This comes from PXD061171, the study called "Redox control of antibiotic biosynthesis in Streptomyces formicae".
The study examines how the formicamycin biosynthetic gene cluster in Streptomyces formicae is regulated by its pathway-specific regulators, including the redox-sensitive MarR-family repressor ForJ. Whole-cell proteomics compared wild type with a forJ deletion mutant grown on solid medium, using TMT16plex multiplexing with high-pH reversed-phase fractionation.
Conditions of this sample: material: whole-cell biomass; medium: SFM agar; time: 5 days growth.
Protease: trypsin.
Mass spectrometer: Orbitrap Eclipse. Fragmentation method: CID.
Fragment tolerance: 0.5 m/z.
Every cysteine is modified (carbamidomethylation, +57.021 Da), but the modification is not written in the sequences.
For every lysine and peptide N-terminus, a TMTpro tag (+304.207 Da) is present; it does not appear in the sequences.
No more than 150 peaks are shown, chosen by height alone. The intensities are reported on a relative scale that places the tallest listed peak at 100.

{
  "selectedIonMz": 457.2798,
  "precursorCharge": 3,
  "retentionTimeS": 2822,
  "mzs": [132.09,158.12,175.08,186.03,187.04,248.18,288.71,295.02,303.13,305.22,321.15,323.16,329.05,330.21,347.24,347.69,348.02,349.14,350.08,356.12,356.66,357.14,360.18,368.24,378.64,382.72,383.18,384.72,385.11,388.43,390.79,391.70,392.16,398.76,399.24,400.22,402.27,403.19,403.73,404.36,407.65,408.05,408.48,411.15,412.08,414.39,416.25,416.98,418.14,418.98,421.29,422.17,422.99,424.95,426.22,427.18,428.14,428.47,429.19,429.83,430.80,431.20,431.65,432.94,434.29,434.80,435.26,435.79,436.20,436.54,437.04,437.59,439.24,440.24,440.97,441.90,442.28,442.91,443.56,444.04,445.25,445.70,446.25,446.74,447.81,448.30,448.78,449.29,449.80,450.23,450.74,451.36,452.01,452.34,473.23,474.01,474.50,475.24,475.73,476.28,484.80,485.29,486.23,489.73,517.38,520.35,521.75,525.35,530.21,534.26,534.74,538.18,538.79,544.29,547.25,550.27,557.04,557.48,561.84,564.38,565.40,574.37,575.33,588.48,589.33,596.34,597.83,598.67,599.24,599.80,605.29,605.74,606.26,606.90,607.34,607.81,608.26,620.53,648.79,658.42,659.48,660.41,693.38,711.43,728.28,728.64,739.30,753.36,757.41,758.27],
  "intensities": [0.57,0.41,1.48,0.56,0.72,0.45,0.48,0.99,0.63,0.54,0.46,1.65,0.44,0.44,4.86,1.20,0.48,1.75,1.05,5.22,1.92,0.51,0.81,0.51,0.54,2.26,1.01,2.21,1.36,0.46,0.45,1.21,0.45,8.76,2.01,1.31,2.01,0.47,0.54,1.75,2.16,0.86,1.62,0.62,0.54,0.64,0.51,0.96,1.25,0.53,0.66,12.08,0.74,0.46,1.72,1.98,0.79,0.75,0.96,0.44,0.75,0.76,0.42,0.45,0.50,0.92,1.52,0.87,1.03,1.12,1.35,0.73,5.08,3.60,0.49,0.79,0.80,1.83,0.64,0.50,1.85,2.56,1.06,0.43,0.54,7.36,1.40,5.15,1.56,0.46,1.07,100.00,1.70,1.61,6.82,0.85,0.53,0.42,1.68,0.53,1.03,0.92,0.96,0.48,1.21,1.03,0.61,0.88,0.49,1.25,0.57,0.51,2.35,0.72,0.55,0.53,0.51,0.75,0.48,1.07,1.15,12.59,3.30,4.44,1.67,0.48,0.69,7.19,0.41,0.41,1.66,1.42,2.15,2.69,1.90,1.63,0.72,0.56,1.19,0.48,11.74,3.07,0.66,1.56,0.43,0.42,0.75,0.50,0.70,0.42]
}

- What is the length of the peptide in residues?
  Its length is 10 residues.

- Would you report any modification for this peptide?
  No modifications to list.

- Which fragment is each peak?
  y6-H2O++ = 347.24; y7-H2O++ = 382.72; b5++ = 398.76; y3 = 402.27; y3 isotope = 403.19; precursor-H2O+++ = 451.36; y4 = 473.23; y5 = 574.37; y5 isotope = 575.33; b3 = 588.48; b3 isotope = 589.33; b4 = 659.48; b4 isotope = 660.41

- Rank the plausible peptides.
  VLAAHTAVQR - 0.99

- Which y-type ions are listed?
  y3, y4 and y5.

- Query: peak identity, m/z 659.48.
  The peak at m/z 659.48 belongs to b4, i.e. the first 4 residues (VLAA), charge 1+.